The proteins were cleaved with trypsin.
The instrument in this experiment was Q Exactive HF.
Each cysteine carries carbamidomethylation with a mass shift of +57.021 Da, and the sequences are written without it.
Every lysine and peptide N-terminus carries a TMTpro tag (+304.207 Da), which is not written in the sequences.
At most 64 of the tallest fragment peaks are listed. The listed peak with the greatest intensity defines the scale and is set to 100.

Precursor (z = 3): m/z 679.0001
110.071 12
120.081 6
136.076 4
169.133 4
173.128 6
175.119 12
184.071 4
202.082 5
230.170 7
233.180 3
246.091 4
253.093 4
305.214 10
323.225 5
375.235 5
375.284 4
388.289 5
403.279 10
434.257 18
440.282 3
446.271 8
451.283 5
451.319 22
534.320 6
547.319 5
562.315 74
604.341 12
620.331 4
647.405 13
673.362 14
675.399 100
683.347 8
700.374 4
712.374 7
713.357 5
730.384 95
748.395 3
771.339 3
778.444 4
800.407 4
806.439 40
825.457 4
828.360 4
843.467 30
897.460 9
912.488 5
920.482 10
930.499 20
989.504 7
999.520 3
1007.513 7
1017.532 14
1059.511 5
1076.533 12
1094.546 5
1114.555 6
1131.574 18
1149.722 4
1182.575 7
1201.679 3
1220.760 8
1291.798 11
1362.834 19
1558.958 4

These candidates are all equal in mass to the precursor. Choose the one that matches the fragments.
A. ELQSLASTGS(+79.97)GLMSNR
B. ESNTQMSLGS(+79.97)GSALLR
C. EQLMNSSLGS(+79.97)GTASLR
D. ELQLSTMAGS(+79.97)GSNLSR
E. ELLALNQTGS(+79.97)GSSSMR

Best fit: C

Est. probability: 0.99
Identified fragments: y1+ 175.119 | int(NS-H2O) 184.071 | int(NS) 202.082 | int(MN) 246.091 | intact tag 305.214 | y3+ 375.235 | b1+ 434.257 | y4+ 446.271 | a2+ 534.320 | y5+ 547.319 | b2+ 562.315 | y6+ 604.341 | a3+ 647.405 | y7-H3PO4+ 673.362 | b3+ 675.399 | y8-H3PO4+ 730.384 | y7+ 771.339 | a4+ 778.444 | b4+ 806.439 | y8+ 828.360 | y9-H3PO4+ 843.467 | b5+ 920.482 | y10-H3PO4+ 930.499 | b6-H2O+ 989.504 | b6+ 1007.513 | y11-H3PO4+ 1017.532 | b7-H2O+ 1076.533 | b7+ 1094.546 | y12-H3PO4+ 1131.574